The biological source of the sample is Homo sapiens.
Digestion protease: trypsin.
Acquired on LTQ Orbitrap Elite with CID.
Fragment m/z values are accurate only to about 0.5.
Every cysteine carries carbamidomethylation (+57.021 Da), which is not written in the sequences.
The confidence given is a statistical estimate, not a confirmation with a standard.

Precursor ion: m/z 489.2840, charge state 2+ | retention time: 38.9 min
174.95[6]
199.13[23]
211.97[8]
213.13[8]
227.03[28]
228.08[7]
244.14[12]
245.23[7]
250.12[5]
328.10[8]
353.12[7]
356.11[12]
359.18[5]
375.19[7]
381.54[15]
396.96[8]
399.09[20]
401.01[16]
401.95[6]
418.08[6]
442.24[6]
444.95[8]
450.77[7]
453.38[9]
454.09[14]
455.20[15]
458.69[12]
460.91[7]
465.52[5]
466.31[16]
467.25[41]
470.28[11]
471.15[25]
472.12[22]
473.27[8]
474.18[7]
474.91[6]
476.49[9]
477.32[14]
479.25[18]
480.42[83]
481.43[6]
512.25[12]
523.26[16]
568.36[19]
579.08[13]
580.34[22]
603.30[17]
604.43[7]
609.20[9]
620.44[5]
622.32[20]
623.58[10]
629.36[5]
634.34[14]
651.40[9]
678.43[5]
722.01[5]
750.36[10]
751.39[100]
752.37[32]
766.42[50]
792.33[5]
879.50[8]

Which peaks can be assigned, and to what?
a2 (199.13) | b2 (227.03) | y2 (250.12) | a3 (328.10) | b3 (356.11) | b4 (455.20) | y4 (466.31) | precursor-H2O^2+ (480.42) | b5 (512.25) | y5 (523.26) | b6-H2O (609.20) | y6 (622.32) | y7 (751.39) | y7 13C (752.37)

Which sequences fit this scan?
IIEVGDTPK[Label:13C(6)]
Estimated probability: 0.99

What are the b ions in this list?
b2, b3, b4 and b5.

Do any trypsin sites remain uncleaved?
No, none.